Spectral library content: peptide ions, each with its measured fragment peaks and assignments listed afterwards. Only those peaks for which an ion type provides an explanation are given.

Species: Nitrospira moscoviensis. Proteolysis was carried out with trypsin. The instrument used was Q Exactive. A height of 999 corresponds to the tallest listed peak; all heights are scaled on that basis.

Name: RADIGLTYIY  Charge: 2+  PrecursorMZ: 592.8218
86.097	999	immonium L/I
112.087	23	immonium R-NH3
136.076	816	immonium Y
143.118	27	internal IG-CO
171.113	19	internal IG
182.082	173	y1
187.144	20	internal LT-CO
197.129	27	internal LT-H2O
215.139	17	internal LT
237.124	24	internal TY-CO
265.119	25	internal TY
277.154	17	y2-H2O
295.168	42	y2
343.173	66	b3
355.203	64	b7-H2O++
456.253	18	b4
458.234	19	y3
513.276	60	b5
598.364	25	a6
626.365	55	b6
699.420	32	a7
709.401	179	b7-H2O
727.411	166	b7
862.483	164	a8
872.463	29	b8-H2O
873.450	11	b8-NH3
890.475	178	b8
975.562	58	a9
1003.543	17	b9
ID confidence: 99%

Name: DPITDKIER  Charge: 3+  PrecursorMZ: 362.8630
84.044	161	immonium E-H2O
84.081	170	immonium K-NH3
86.097	999	immonium L/I
88.039	213	a1
102.055	97	immonium E
112.087	59	immonium R-NH3
158.092	93	y1-NH3
175.118	477	y1
185.092	170	a2
264.659	81	y4-NH3++
273.172	91	y4++
304.160	204	y2
326.170	92	b3
330.686	95	y5++
381.210	175	y6++
417.244	150	y3
437.751	59	y7++
545.337	108	y4
660.360	96	y5
761.405	83	y6
ID confidence: 99%

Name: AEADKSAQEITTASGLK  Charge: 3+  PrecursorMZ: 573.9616
129.102	467	y1-H2O
130.085	147	y1-NH3
131.080	30	internal SA-CO
147.112	246	y1
159.076	93	internal SA
173.091	999	a2
197.126	83	internal IT-H2O
201.086	538	b2
215.138	120	internal IT
243.132	52	internal EI
244.128	62	a3
258.107	61	internal QE
315.165	59	internal ADK
317.215	84	y3
402.197	61	internal ADKS
404.247	189	y4
475.285	135	y5
576.336	156	y6
602.283	56	b6
667.367	75	y13++
673.314	41	b7
677.378	519	y7
760.408	63	y15++
790.463	163	y8
801.375	72	b8
930.418	122	b9
1118.593	61	y11
1205.638	84	y12
ID confidence: 99%

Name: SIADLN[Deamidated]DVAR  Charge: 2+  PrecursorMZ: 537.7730
86.097	324	immonium L/I
112.087	19	immonium R-NH3
158.091	21	y1-NH3
173.128	999	a2
175.118	147	y1
201.122	259	b2
244.165	12	a3
246.155	12	y2
272.158	28	b3
328.197	12	y3-NH3
345.222	110	y3
459.169	15	internal DLN[Deamidated]D
460.249	96	y4
575.274	72	y5
688.359	162	y6
803.381	89	y7
874.420	260	y8
ID confidence: 99%

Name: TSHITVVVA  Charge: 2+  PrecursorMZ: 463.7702
72.082	999	immonium V
74.061	20	a1
86.097	156	immonium L/I
90.056	77	y1
110.072	143	immonium H
171.150	27	internal VV-CO
189.124	123	y2
199.145	14	internal VV
251.151	26	internal HI
308.137	20	b3-H2O
326.147	88	b3
411.235	10	a4
439.232	57	b4
522.266	47	b5-H2O
540.279	44	b5
611.349	12	a6
621.337	91	b6-H2O
639.349	54	b6
720.404	14	b7-H2O
738.413	23	b7
ID confidence: 99%